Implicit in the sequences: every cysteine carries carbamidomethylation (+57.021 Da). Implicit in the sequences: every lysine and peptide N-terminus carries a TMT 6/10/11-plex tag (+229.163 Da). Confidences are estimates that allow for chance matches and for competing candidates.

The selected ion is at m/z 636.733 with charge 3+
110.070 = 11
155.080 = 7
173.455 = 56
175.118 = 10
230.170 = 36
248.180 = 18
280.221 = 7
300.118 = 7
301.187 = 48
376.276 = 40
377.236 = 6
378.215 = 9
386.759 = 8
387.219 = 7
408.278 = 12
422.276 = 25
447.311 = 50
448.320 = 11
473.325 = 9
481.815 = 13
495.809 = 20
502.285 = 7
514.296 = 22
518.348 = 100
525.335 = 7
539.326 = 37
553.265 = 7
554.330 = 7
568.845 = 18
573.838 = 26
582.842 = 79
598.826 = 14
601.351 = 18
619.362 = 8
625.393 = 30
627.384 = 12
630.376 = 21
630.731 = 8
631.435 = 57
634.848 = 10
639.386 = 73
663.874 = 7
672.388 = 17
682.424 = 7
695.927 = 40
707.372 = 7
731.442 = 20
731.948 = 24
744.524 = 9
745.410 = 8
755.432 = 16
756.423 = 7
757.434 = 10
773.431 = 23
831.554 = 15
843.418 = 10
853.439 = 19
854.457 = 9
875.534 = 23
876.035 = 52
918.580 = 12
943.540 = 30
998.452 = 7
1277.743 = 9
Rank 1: KQGAFSSLIAAK
Estimated confidence: confident
Molecular formula: C79[13C]12H153N18[15N]3O22
Monoisotopic mass: 1907.1813 Da
Matched intensity: 54%
Cleavages seen: 9 of 11
Observed mass: 1907.177 Da
Stretches of unproven order: K1-G3
Interpreted peaks:
- whole tag, 230.170
- y1, 376.276
- b3^2, 386.759
- b4^2, 422.276
- y2, 447.311
- b5^2, 495.809
- y3, 518.348
- b6^2, 539.326
- y9^2, 568.845
- b7-H2O^2, 573.838
- b7^2, 582.842
- b8-H2O^2, 630.376
- precursor-H2O^3, 630.731
- y4, 631.435
- b8^2, 639.386
- b9^2, 695.927
- b10^2, 731.442
- b10^2 isotope, 731.948
- y5, 744.524
- y6, 831.554
- y7, 918.580
- b8, 1277.743

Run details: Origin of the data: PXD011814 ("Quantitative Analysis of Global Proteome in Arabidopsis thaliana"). Species sampled: Arabidopsis thaliana. Sample details: material: seedling. Protease: trypsin. For these measurements the instrument was Q Exactive and fragmentation was done by HCD.